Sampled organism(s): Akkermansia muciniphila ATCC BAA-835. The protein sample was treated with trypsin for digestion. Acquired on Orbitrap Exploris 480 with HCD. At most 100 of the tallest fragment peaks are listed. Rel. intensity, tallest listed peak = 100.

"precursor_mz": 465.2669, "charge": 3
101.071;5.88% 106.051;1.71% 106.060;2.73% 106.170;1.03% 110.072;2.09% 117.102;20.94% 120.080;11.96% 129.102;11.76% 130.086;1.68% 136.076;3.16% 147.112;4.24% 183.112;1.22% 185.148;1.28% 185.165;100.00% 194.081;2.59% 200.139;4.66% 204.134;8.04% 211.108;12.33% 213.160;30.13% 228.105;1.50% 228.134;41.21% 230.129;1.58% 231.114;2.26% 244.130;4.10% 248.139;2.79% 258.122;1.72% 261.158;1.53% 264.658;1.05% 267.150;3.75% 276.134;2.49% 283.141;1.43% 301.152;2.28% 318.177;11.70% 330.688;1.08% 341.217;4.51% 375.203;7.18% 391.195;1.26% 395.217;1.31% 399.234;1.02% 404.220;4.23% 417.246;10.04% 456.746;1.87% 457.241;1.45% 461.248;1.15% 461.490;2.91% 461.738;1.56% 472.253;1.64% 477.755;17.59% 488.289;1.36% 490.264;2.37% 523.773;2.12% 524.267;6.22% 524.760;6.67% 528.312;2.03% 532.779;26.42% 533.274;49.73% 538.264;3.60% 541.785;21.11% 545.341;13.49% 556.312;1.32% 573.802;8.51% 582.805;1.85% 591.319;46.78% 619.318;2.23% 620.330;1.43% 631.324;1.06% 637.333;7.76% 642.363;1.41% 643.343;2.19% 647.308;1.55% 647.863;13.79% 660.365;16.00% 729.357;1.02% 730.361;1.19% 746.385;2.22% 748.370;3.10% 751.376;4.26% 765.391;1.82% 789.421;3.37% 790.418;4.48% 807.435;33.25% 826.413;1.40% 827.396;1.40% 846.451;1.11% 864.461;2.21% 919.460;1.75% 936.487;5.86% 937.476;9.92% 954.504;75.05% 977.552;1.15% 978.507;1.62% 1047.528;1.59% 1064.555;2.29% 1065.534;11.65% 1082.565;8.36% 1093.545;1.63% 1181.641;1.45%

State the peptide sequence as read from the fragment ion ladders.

In neutral form, the 3+ precursor at m/z 465.2669 has a mass of 1392.779 Da.

For the y series, read from the C-terminus and start from water plus a proton (19.018):
y1 147.112: +128.094 = K
y2 204.134: +57.022 = G
y3 318.177: +114.043 = N
y4 417.246: +99.069 = V
y5 545.341: +128.095 = K
y6 660.365: +115.024 = D
y7 807.435: +147.070 = F
y8 954.504: +147.069 = F
y9 1082.565: +128.061 = Q
y10 1181.641: +99.076 = V
How far from the last y ion to MH+? 212.15 = perhaps L/I + V (order unknown)

b ladder, starting at 1.007 for a proton, read from the N-terminus:
b2 213.160: +212.153 = perhaps L/I + V (order unknown)
b? 977.552: +764.392 = a gap that this step does not resolve

The steps fix [gap 212.153]VQFFDKVNGK, where a mass stands for residues that they leave open.

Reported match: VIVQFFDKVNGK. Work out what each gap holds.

The gap of 212.153 is VI, calculated 212.152.
Its calculated mass is 1392.777 Da, and the precursor gives 1392.779.

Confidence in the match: firm, 99%
What each peak is: imm(Q) at 101.071, imm(F) at 120.080, y1-H2O at 129.102, y1-NH3 at 130.086, y1 at 147.112, a2 at 185.165, internal VQ-CO at 200.139, y2 at 204.134, b2 at 213.160, internal VQ at 228.134, internal DK at 244.130, internal QF-CO at 248.139, y5-NH3^2 at 264.658, internal QF at 276.134, y3-NH3 at 301.152, y3 at 318.177, y6^2 at 330.688, internal IVQ at 341.217, internal VQF at 375.203, internal FDK at 391.195, y7-H2O^2 at 395.217, y4-H2O at 399.234, y7^2 at 404.220, y4 at 417.246, internal DKVN at 457.241, y8^2 at 477.755, internal IVQF at 488.289, internal FDKV at 490.264, y5-NH3 at 528.312, y9-H2O^2 at 532.779, y9-NH3^2 at 533.274, internal FFDK at 538.264, y9^2 at 541.785, y5 at 545.341, y10-NH3^2 at 582.805, y10^2 at 591.319, y6-NH3 at 643.343, y11^2 at 647.863, y6 at 660.365, y7-H2O at 789.421, y7 at 807.435, y8-H2O at 936.487, y8-NH3 at 937.476, y8 at 954.504, b8 at 977.552, y9-H2O at 1064.555, y9-NH3 at 1065.534, y9 at 1082.565, y10 at 1181.641